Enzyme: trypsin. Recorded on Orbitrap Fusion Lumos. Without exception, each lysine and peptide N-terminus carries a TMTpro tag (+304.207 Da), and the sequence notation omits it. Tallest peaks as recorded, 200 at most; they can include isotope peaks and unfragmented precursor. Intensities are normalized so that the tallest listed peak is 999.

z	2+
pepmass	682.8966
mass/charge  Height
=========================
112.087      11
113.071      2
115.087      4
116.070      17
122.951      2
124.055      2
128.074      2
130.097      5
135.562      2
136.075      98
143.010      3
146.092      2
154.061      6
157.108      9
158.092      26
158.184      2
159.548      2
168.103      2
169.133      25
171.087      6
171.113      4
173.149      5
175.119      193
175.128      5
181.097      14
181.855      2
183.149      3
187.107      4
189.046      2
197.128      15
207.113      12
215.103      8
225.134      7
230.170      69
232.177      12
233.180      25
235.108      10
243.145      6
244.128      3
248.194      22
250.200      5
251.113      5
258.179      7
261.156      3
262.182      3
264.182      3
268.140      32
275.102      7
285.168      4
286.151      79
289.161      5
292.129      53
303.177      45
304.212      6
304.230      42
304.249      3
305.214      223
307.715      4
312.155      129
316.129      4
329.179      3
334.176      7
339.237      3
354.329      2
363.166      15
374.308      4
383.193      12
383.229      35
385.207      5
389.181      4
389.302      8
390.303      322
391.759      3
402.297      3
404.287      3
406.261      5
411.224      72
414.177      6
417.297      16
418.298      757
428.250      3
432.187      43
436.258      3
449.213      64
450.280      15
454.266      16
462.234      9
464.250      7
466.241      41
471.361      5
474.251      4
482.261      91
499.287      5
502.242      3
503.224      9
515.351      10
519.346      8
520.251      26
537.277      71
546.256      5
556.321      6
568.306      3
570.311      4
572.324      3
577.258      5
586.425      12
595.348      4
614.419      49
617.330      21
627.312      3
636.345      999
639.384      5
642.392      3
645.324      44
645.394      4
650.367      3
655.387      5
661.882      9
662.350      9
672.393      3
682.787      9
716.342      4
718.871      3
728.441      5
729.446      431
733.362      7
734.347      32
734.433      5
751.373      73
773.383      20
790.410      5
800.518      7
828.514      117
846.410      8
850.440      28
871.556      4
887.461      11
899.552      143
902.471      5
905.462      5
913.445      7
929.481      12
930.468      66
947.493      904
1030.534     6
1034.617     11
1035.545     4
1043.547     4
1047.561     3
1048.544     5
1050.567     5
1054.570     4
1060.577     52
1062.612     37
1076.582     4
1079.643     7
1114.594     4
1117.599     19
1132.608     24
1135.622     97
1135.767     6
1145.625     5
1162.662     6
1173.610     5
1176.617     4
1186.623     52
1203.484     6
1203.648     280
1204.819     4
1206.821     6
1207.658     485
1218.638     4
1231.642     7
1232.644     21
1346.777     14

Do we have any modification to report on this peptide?
No modifications to list.

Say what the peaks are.
112.09 is imm. R-NH3; 136.08 is imm. Y; 157.11 is y1-H2O; 158.09 is y1-NH3; 169.13 is internal PV-CO; 171.11 is internal VA; 175.12 is y1; 187.11 is internal VD-CO; 197.13 is internal PV; 207.11 is internal AY-CO; 215.10 is internal VD; 235.11 is internal AY; 285.17 is y2-H2O; 286.15 is y2-NH3; 292.13 is internal YQ; 303.18 is y2; 305.21 is intact tag; 312.16 is internal PVD; 334.18 is internal VAY; 363.17 is internal AYQ; 385.21 is internal VDVA; 390.30 is a1; 411.22 is internal PVDV; 418.30 is b1; 449.21 is y3-NH3; 462.23 is internal VAYQ; 466.24 is y3; 474.25 is y8²⁺; 482.26 is internal PVDVA; 515.35 is b2; 520.25 is y4-NH3; 537.28 is y4; 586.43 is a3; 614.42 is b3; 636.35 is y5; 645.32 is internal PVDVAY; 729.45 is b4; 733.36 is y6-H2O; 734.35 is y6-NH3; 751.37 is y6; 800.52 is a5; 828.51 is b5; 850.44 is y7; 871.56 is a6; 899.55 is b6; 929.48 is y8-H2O; 930.47 is y8-NH3; 947.49 is y8; 1034.62 is a7; 1062.61 is b7

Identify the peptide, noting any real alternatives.
LPVDVAYQR (prob. 0.99)

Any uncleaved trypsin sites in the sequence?
No missed cleavages.

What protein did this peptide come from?
Plectin (Plec, Q9QXS1), residues 3627 to 3635.

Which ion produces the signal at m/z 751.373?
m/z 751.373 is due to y6, that is, the last 6 residues (DVAYQR), charge 1+.